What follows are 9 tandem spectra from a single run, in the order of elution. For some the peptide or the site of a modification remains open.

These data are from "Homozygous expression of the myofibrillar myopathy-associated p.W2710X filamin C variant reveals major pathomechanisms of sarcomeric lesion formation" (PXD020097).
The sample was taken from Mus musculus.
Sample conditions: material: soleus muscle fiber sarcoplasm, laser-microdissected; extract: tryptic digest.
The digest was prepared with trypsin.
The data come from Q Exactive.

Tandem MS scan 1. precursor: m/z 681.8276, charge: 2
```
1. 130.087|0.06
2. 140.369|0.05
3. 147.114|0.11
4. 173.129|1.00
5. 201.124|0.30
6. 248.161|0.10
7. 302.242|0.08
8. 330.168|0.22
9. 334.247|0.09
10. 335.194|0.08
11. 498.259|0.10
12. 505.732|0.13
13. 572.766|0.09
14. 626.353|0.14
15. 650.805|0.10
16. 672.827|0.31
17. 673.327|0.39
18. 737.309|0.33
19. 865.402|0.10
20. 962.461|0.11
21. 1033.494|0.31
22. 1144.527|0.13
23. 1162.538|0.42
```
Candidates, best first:
#1 SLEAQADKYSTK and a sodium ion in place of a proton (+21.982 Da), position not fixed by the fragments	90%
Measured neutral mass: 1361.641 Da
Fragment matches: 130.09: y1-NH3, 147.11: y1, 173.13: a2, 201.12: b2, 248.16: y2, 330.17: b3, 335.19: y3, 498.26: y4, 505.73: b9-H2O++, 572.77: y10-H2O++, 626.35: y5, 672.83: precursor-H2O++, 673.33: precursor-H2O++ isotope, 737.31: b7, 865.40: b8, 962.46: y8, 1033.49: y9, 1144.53: y10-H2O, 1162.54: y10

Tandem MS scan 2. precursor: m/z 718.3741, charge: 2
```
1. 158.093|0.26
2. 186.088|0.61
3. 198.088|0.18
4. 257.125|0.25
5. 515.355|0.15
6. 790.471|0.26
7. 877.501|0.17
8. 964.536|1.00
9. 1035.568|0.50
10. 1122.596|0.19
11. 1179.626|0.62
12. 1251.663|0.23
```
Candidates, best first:
#1 NAAGSASSSTSLK[+27.9949]VK	65%
#2 NAAGSASSSTSLKVK[+27.9949]	20%
These differ only in where the modification sits.
Measured neutral mass: 1434.734 Da
Fragment matches under the best match: 158.09: a2, 186.09: b2, 257.13: b3, 515.36: y4, 790.47: y7, 877.50: y8, 964.54: y9, 1035.57: y10, 1122.60: y11, 1179.63: y12

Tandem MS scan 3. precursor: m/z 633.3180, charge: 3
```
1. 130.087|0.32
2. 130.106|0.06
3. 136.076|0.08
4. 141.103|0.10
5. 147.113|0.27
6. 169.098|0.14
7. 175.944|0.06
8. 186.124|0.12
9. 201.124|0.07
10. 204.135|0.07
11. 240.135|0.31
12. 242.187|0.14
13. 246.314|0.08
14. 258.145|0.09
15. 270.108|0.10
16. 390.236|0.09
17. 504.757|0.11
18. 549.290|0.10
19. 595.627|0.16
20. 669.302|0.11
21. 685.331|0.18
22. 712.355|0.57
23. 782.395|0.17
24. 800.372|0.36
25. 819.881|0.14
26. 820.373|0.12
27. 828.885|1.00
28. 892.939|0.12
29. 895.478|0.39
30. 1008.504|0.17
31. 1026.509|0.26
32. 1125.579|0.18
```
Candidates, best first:
#1 LKGTEDEVEK[+57.0215]YSESVK	40%
#2 LKGTEDEVE[+57.0215]KYSESVK	35%
These differ only in where the modification sits.
Measured neutral mass: 1896.932 Da
Fragment matches under the best match: 130.09: y1-NH3, 136.08: immonium Y, 141.10: b3-H2O++, 147.11: y1, 186.12: int(KG), 242.19: b2, 504.76: y8-H2O++, 549.29: y5, 595.63: y15+++, 685.33: y11++, 712.36: y6, 800.37: y13++, 819.88: y14-H2O++, 820.37: y14-NH3++, 828.89: y14++, 892.94: y15++, 1008.50: y8-H2O, 1026.51: y8, 1125.58: y9

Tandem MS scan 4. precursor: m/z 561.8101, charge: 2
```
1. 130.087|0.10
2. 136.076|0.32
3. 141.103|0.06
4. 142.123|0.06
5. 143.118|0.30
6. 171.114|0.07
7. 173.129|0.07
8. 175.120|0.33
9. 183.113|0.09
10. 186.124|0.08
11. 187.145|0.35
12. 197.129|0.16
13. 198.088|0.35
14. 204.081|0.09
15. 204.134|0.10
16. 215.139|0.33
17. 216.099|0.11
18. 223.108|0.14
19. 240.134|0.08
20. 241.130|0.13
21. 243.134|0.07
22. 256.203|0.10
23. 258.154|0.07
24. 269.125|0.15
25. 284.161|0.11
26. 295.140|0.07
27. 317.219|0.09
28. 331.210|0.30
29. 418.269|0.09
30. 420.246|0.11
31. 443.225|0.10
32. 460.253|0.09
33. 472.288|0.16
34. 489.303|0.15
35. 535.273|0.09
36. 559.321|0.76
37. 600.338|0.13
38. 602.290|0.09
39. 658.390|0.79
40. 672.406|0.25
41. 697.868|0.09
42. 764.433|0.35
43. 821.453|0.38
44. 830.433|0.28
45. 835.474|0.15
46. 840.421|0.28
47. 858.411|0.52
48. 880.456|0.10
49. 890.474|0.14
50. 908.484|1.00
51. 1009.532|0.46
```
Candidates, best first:
#1 ITSYVVEK[+27.9949]R	90%
Molecular formula: C50H83N13O16; Backbone bonds with an ion: 8 of 8; Measured neutral mass: 1121.606 Da; Order not shown by the fragments: none
Fragment matches: 136.08: immonium Y, 175.12: y1, 187.15: a2, 197.13: b2-H2O, 215.14: b2, 284.16: b3-H2O, 331.21: y2, 443.23: y3-NH3, 460.25: y3, 559.32: y4, 658.39: y5, 821.45: y6, 890.47: y7-H2O, 908.48: y7, 1009.53: y8

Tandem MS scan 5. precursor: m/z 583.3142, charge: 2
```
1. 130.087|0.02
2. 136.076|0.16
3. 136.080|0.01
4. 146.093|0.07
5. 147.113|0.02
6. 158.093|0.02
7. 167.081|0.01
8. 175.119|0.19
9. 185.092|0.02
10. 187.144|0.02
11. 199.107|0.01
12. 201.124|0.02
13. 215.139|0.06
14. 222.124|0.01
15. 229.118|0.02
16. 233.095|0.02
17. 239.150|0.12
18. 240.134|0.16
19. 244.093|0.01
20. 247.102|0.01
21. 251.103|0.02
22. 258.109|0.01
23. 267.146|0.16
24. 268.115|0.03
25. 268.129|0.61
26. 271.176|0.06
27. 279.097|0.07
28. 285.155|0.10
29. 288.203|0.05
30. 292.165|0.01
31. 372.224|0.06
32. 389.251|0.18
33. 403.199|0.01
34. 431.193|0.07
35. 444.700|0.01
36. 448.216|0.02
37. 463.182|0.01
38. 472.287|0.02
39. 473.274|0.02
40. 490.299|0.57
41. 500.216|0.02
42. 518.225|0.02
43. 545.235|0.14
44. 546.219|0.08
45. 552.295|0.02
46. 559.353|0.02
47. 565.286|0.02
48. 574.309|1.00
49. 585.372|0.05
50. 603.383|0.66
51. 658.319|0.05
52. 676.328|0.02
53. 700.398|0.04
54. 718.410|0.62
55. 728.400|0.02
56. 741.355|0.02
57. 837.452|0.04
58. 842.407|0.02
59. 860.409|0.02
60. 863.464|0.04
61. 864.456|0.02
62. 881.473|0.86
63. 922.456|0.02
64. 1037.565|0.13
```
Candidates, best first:
#1 QK[+27.9949]YDITTLR	90%
Molecular formula: C51H84N14O17; Backbone bonds with an ion: 8 of 8; Measured neutral mass: 1164.614 Da; Order not shown by the fragments: none
Fragment matches: 136.08: immonium Y, 158.09: y1-NH3, 175.12: y1, 187.14: int(IT-CO), 201.12: int(DI-CO), 215.14: int(IT), 229.12: int(DI), 251.10: int(YD-CO), 267.15: b2-H2O, 268.13: b2-NH3, 271.18: y2-NH3, 279.10: int(YD), 285.16: b2, 288.20: y2, 372.22: y3-NH3, 389.25: y3, 431.19: b3-NH3, 448.22: b3, 472.29: y4-H2O, 473.27: y4-NH3, 490.30: y4, 545.24: b4-H2O, 546.22: b4-NH3, 574.31: precursor-H2O++, 585.37: y5-H2O, 603.38: y5, 658.32: b5-H2O, 676.33: b5, 700.40: y6-H2O, 718.41: y6, 860.41: b7-H2O, 863.46: y7-H2O, 881.47: y7, 1037.57: y8

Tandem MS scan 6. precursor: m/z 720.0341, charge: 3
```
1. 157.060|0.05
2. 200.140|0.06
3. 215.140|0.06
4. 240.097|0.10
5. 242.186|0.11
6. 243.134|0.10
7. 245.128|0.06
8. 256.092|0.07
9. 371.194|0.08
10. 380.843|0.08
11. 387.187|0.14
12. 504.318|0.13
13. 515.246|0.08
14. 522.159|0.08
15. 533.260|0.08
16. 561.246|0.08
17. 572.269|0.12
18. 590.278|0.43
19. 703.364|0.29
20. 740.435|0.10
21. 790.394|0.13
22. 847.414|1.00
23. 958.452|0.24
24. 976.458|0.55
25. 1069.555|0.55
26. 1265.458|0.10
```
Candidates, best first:
#1 IKLEQQVDDLEGSLE[+57.0215]QEK	35%
Measured neutral mass: 2157.080 Da
Fragment matches: 215.14: int(LE-CO), 242.19: b2, 243.13: int(LE), 371.19: int(LEQ), 387.19: y3-NH3, 515.25: int(SLE[+57.0215]Q), 572.27: y4-H2O, 590.28: y4, 703.36: y5, 740.44: b6, 790.39: y6, 847.41: y7, 958.45: y8-H2O, 976.46: y8, 1069.56: b9

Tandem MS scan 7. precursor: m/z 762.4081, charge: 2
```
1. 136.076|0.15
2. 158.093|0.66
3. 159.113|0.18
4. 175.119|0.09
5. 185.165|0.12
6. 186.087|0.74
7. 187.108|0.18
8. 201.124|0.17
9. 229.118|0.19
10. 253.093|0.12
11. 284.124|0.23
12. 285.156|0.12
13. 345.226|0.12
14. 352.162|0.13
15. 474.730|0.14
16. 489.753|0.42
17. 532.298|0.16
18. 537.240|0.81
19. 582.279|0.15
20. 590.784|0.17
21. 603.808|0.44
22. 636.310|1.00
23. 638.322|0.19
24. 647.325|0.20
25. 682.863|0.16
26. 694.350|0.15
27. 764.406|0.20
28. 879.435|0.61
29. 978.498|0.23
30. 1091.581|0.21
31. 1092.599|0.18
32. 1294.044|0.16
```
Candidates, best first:
#1 [+57.0215]-GAVHDVKDVLDSVL	70%
Measured neutral mass: 1522.802 Da
Fragment matches: 158.09: a2, 159.11: int(SV-CO), 186.09: b2, 187.11: int(SV), 201.12: int(LD-CO), 229.12: int(LD), 253.09: int(HD), 285.16: b3, 352.16: int(VHD), 489.75: b9++, 537.24: b5, 603.81: b11++, 636.31: b6, 638.32: b12-H2O++, 647.33: b12++, 764.41: b7, 879.44: b8, 978.50: b9, 1091.58: b10

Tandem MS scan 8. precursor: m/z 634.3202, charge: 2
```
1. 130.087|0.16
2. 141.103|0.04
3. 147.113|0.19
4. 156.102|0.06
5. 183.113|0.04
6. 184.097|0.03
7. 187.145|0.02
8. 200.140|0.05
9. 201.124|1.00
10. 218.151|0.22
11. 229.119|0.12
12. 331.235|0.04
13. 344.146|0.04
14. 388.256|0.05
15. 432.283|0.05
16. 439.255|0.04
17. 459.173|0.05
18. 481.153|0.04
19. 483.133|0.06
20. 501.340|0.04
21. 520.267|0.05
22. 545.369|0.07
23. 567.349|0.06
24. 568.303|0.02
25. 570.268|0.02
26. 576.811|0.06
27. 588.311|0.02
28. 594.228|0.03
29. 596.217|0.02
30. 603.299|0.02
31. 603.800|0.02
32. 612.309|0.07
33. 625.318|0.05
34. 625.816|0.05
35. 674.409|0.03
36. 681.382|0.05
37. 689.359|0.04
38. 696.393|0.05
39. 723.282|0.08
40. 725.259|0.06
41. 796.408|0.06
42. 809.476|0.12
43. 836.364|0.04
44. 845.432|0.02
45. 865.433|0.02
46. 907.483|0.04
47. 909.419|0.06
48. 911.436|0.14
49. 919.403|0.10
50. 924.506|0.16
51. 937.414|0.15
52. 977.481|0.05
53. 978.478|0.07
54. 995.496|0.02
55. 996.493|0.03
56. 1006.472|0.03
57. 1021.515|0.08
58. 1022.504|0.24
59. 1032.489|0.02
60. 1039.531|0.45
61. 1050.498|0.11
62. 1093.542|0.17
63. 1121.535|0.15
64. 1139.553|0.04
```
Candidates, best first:
#1 DIDDLELTLAK plus a sodium ion in place of a proton (+21.982 Da), site not determined	90%
Measured neutral mass: 1266.626 Da
Fragment matches: 130.09: y1-NH3, 147.11: y1, 200.14: y2-H2O, 201.12: a2, 218.15: y2, 229.12: b2, 331.24: y3, 344.15: b3, 432.28: y4, 481.15: b4, 520.27: y9++, 545.37: y5, 568.30: y10-NH3++, 576.81: y10++, 625.32: precursor-H2O++, 625.82: precursor-NH3++, 674.41: y6, 723.28: b6, 836.36: b7, 907.48: y8-NH3, 909.42: a8, 919.40: b8-H2O, 924.51: y8, 937.41: b8, 1021.52: y9-H2O, 1022.50: y9-NH3, 1032.49: b9-H2O, 1039.53: y9, 1050.50: b9, 1093.54: a10, 1121.54: b10

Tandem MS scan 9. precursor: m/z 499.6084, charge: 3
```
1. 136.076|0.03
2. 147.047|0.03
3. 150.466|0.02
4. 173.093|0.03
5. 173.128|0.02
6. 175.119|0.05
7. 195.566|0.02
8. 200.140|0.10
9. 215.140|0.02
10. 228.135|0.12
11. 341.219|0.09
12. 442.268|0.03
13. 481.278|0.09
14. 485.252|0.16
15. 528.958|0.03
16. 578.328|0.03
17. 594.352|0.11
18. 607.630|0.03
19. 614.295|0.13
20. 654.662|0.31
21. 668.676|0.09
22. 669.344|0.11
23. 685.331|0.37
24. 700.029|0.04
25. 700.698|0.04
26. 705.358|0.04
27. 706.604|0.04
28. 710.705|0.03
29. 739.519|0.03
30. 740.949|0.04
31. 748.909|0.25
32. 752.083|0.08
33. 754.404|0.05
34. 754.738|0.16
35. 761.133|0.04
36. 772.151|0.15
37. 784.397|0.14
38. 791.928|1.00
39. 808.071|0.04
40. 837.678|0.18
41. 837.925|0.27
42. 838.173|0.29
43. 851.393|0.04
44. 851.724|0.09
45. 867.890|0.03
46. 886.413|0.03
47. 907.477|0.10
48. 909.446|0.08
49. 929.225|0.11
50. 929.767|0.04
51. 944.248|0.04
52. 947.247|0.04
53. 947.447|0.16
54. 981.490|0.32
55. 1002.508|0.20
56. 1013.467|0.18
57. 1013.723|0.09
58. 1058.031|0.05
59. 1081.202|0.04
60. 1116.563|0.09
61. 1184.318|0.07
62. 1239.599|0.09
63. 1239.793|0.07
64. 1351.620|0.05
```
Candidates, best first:
#1 [+57.0215]-VALTGLTVAEYFR	70%
Measured neutral mass: 1495.803 Da
Fragment matches: 136.08: immonium Y, 175.12: y1, 200.14: a2, 228.14: b2, 341.22: b3, 442.27: b4, 481.28: b5-H2O, 485.25: y3, 614.30: y4, 685.33: y5, 748.91: precursor++, 784.40: y6